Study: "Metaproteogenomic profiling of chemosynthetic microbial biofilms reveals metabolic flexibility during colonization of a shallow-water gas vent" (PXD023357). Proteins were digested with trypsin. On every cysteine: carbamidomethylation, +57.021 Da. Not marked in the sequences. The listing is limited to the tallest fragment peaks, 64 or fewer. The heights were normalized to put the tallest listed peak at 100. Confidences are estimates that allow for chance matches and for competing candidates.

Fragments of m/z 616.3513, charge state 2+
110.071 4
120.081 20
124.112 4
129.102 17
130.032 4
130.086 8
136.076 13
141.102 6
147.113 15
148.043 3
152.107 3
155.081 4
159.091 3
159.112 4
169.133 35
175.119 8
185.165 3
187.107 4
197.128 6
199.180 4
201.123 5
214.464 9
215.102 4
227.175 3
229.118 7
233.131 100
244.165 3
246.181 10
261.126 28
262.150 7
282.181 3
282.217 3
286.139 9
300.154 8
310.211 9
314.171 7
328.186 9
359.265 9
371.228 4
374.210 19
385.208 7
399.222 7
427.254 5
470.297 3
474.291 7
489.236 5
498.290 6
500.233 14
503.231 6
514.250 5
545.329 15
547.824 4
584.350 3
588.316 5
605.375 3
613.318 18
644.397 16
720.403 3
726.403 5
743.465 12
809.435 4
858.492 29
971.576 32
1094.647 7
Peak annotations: none made
Best hit: unidentified